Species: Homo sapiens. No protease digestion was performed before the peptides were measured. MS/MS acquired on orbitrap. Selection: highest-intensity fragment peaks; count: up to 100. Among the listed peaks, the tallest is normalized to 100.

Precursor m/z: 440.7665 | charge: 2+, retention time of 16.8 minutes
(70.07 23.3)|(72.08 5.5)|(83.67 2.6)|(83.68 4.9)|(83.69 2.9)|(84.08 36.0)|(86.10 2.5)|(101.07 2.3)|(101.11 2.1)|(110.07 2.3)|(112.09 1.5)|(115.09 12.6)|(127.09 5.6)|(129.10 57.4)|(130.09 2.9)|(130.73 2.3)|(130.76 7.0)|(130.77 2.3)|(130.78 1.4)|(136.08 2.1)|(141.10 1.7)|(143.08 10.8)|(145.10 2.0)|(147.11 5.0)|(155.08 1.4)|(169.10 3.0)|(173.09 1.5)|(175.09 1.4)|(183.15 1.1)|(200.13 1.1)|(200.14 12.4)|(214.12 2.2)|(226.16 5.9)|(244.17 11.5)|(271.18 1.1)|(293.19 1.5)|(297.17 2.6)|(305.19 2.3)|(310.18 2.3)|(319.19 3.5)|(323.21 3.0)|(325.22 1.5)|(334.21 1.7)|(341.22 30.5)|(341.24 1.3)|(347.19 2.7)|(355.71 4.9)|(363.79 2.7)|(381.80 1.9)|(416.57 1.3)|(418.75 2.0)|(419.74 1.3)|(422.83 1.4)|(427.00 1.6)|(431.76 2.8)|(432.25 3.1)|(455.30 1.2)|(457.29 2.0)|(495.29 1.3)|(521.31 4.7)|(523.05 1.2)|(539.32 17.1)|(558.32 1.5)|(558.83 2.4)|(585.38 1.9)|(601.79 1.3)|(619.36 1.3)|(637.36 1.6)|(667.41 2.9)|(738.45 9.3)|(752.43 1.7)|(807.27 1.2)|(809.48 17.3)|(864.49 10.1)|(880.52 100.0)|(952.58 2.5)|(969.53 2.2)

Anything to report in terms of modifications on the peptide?
No, there is none to report.

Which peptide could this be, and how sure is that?
AAAKPTPPK
Conf.: 99%
Also possible: none in contention

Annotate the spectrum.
{"147.11": "y_1", "244.17": "y_2", "341.22": "y_3", "539.32": "y_5", "667.41": "y_6", "334.21": "y_6++", "738.45": "y_7", "809.48": "y_8", "143.08": "b_2", "214.12": "b_3", "637.36": "b_7", "319.19": "b_7++", "129.10": "y_1-H2O", "130.09": "y_1-NH3", "226.16": "y_2-H2O", "323.21": "y_3-H2O", "521.31": "y_5-H2O", "619.36": "b_7-H2O", "310.18": "b_7-H2O++", "115.09": "a_2", "431.76": "precursor-H2O++", "271.18": "int. AAK", "70.07": "immonium P", "84.08": "immonium K-NH3", "101.11": "immonium K"}

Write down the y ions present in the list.
y1, y2, y3, y5, y6, y7 and y8.